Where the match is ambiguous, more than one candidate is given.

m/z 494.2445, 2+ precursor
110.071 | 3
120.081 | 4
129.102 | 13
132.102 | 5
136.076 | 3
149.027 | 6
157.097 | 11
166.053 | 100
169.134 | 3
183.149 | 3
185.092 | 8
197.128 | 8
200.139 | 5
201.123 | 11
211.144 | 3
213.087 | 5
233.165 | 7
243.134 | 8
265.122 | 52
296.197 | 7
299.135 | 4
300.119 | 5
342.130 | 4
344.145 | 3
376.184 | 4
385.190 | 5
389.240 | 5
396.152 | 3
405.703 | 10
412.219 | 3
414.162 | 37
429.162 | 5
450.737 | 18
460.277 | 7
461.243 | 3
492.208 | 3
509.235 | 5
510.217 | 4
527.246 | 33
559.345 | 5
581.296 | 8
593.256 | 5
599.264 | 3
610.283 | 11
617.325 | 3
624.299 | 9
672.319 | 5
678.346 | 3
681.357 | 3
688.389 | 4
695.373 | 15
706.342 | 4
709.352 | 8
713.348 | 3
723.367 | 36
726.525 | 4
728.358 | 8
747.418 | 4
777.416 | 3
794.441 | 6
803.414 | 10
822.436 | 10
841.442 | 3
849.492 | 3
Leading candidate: LPSNDPVVM(ox) [99%]
Mods: oxidation on M9; Molecular formula: C42H70N10O15S; Monoisotopic mass: 986.4743 Da; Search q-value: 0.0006; Source protein: Serine/threonine-protein kinase mTOR (MTOR, P42345); Location: 115-123; Protein's organism: Homo sapiens; Neutral mass: 986.474 Da
Fragment assignments: y1+ (166.05), int PV-CO (169.13), a2+ (183.15), int PV (197.13), y2-CH4SO+ (201.12), b2+ (211.14), int DP (213.09), y2+ (265.12), int PVV (296.20), int PSN (299.14), b4+ (412.22), int PSND (414.16), y4+ (461.24), b5-H2O+ (509.24), b5-NH3+ (510.22), b5+ (527.25), int PSNDPV (610.28), b6+ (624.30), a7+ (695.37), b7-NH3+ (706.34), y7-CH4SO+ (713.35), b7+ (723.37), a8+ (794.44), b8+ (822.44)
Probably co-isolated: SPDEVAKEL (2+), giving y1+ (132.10), b2+ (185.09), b3+ (300.12), y3+ (389.24), b4+ (429.16), y4+ (460.28), y5+ (559.35), b6+ (599.26), y6+ (688.39), y7+ (803.41)

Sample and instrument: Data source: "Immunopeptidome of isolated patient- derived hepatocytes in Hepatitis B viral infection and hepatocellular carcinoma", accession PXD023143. The material is from Homo sapiens. Conditions of this sample: extract: HLA-I bound peptides (immunoprecipitation). No protease digestion was performed before the peptides were measured. Fragment spectra were generated by HCD and measured on Orbitrap Fusion Lumos.